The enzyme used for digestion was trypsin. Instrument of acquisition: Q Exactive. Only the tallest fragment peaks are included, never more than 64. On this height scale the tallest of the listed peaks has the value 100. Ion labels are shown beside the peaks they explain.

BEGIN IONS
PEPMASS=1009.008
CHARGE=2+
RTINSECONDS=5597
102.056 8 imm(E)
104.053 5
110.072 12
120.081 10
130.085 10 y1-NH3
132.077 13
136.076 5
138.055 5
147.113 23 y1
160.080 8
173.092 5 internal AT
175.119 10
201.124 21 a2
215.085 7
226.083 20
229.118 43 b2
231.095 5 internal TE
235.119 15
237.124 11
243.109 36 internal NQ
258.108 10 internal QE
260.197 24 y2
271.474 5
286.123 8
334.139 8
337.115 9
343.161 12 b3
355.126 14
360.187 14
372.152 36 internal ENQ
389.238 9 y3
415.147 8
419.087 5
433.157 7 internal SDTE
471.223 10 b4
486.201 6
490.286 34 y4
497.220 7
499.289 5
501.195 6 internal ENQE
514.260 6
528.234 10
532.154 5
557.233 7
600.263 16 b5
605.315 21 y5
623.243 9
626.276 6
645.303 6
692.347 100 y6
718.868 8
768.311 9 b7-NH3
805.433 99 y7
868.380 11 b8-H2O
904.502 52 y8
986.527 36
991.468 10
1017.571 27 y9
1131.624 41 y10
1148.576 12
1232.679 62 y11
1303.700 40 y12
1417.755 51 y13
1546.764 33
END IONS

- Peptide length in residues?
  18 residues in total.

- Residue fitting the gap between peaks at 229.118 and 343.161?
  The match is asparagine (N): gap 114.043, residue mass 114.043.

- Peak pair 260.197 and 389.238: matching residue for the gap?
  Here the gap is 129.041, a match for glutamate (E) with its residue mass of 129.043.

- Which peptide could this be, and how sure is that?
  VENQENATNLVISDTELK (99%)

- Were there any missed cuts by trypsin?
  None present.